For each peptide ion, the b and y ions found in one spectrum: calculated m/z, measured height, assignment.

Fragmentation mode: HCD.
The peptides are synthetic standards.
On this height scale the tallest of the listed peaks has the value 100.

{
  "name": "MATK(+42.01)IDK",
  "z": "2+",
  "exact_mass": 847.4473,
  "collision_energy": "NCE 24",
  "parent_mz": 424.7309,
  "peak_mz": [147.113,203.085,262.140,304.133,323.692,359.211,375.224,474.238,545.329,646.377,702.349,717.414],
  "ab": [7,35,9,4,8,4,11,2,13,100,3,100],
  "label": ["y1","b2","y2","b3","y5^2","y6^2","y3","b4","y4","y5","b6","y6"]
}

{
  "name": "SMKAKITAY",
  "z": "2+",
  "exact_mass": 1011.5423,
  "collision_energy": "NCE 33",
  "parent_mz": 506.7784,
  "peak_mz": [182.081,219.080,253.118,330.199,347.175,354.166,380.723,397.742,416.241,418.212,463.262,467.250,546.307,595.345,659.391,666.382,760.439,794.477,831.476,925.518],
  "ab": [100,19,43,1,6,8,9,43,17,27,12,2,13,12,15,38,13,51,12,1],
  "label": ["y1","b2","y2","b6^2","b3","y3","b7^2","y7^2","b8^2","b4","y8^2","y4","b5","y5","b6","y6","b7","y7","b8","y8"]
}

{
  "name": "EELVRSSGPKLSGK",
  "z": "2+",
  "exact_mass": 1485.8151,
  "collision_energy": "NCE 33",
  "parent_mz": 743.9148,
  "peak_mz": [147.113,204.134,259.092,291.166,372.177,404.250,532.345,542.293,558.330,598.835,614.872,627.346,629.398,642.351,670.862,679.394,686.420,714.378,773.452,801.410,858.432,860.484,955.484,1016.585,1083.579,1115.653,1196.663,1228.737,1283.695,1340.717],
  "ab": [17,35,27,100,13,50,2,8,6,60,30,10,10,42,20,21,7,7,8,12,37,10,4,7,55,3,36,3,5,5],
  "label": ["y1","y2","b2","y3","b3","y4","y5","b10^2","y11^2","b11^2","y12^2","b5","y6","b12^2","b13^2","y13^2","y7","b6","y8","b7","b8","y9","b9","y10","b10","y11","b11","y12","b12","b13"]
}

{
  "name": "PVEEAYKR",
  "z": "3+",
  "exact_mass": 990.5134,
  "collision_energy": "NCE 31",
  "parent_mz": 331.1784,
  "peak_mz": [175.119,197.128,233.642,269.161,303.214,326.171,333.682,455.214,466.277,537.314,666.357,795.400],
  "ab": [87,24,13,20,64,26,7,17,57,78,100,77],
  "label": ["y1","b2","y3^2","y4^2","y2","b3","y5^2","b4","y3","y4","y5","y6"]
}

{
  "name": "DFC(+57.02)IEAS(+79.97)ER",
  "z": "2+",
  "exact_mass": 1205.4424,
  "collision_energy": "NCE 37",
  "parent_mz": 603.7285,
  "peak_mz": [175.119,263.103,304.162,423.133,784.324],
  "ab": [100,91,31,46,14],
  "label": ["y1","b2","y2","b3","y6"]
}

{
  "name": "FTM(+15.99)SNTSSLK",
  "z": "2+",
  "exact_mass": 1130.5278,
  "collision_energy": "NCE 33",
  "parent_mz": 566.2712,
  "peak_mz": [147.113,249.123,260.197,347.229,396.159,434.261,442.213,483.191,492.737,535.309,649.352,736.384,883.419,984.467],
  "ab": [23,31,8,12,4,15,16,1,35,14,18,100,70,20],
  "label": ["y1","b2","y2","y3","b3","y4","y8^2","b4","y9^2","y5","y6","y7","y8","y9"]
}

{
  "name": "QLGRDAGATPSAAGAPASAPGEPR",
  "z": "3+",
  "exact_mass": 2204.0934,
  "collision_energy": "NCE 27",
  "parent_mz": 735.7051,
  "peak_mz": [272.172,278.148,299.171,435.725,441.227,476.746,527.767,540.775,555.289,563.286,598.805,626.326,627.315,641.337,662.834,668.336,713.358,769.395,784.395,870.443,881.448,952.485,1009.506,1054.528,1080.543,1125.565,1151.580,1196.602,1238.612,1253.623,1324.660,1335.665],
  "ab": [11,1,1,3,35,2,5,2,24,9,9,7,21,2,8,5,14,6,7,28,100,5,18,1,6,2,1,3,1,3,18,1],
  "label": ["y2","y5^2","b3","b9^2","y9^2","y10^2","b11^2","y12^2","y5","b12^2","b13^2","y6","b14^2","b6","b15^2","y15^2","y7","b8","y8","b9","y9","y10","y11","b11","y12","b12","y13","b13","y14","b14","b15","y15"]
}

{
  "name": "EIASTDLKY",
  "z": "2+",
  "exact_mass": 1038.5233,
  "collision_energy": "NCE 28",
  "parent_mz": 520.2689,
  "peak_mz": [182.081,243.134,310.176,314.171,320.171,363.687,399.206,401.203,423.260,429.732,455.748,538.287,639.335,726.367,730.362,797.404,858.457,910.488],
  "ab": [69,22,25,3,2,5,6,2,16,2,1,20,35,59,2,100,15,2],
  "label": ["y1","b2","y2","b3","y5^2","y6^2","y7^2","b4","y3","b8^2","y8^2","y4","y5","y6","b7","y7","b8","y8"]
}

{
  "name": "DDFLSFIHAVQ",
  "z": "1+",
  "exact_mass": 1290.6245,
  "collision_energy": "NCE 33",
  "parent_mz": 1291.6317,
  "peak_mz": [147.076,231.061,246.145,317.182,378.130,454.241,491.214,567.325,578.246,714.393,725.314,801.425,838.398,914.509,975.457,1046.494,1061.578,1145.563,1176.605],
  "ab": [9,3,5,4,45,100,27,17,31,6,28,6,20,1,55,52,4,21,1],
  "label": ["y1","b2","y2","y3","b3","y4","b4","y5","b5","y6","b6","y7","b7","y8","b8","b9","y9","b10","y10"]
}

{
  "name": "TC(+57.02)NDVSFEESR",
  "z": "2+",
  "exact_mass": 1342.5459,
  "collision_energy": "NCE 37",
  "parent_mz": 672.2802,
  "peak_mz": [175.119,262.086,262.151,376.129,391.194,491.155,520.236,590.224,667.305,754.337,853.405,968.432,1082.475,1242.505],
  "ab": [15,7,29,1,15,9,13,3,23,100,24,5,12,1],
  "label": ["y1","b2","y2","b3","y3","b4","y4","b5","y5","y6","y7","y8","y9","y10"]
}